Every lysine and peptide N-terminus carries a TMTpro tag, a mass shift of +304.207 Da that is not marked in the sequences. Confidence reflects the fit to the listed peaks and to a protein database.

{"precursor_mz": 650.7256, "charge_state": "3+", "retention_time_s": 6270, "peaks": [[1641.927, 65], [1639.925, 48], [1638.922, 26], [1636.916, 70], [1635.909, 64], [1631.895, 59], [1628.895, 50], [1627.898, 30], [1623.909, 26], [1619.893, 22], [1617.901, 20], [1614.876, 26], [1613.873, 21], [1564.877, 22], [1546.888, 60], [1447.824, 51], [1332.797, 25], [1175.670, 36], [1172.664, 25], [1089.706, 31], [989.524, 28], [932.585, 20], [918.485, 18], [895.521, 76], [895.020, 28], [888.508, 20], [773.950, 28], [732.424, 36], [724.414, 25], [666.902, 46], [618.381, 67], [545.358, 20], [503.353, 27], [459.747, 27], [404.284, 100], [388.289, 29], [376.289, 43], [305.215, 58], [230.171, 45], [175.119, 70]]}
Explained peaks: y1 175.119, tag ion 305.215, a1 376.289, b1 404.284, b2 503.353, y7++ 545.358, b3 618.381, y9++ 666.902, y10++ 724.414, b4 732.424, y11++ 773.950, b6 918.485, b7 989.524, y7 1089.706, y9 1332.797, y10 1447.824, y11 1546.888
Possible peptides:
  VVDNEGALQLKR (99%)
Modifications: only the fixed ones
Chemical formula: C73[13C]14H150N20[15N]4O25
Precursor mass error: -0.3 ppm
Share of listed intensity explained: 46%
Backbone bonds with an ion: 8 of 11
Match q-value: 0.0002
Protein: WD repeat-containing protein 13 (Wdr13, Q91V09)
Protein positions: 386-397
Observed mass: 1949.155 Da
Stretches of unproven order: L8-K11

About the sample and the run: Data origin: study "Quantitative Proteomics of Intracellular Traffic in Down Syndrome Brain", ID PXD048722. Organism(s): Mus musculus. The sample: strain: Ts65Dn x B6C3F1 offspring; material: cerebral cortex synaptic fraction; extract: Triton-insoluble synaptic fraction. The enzyme used for digestion was trypsin. Recorded on Orbitrap Fusion.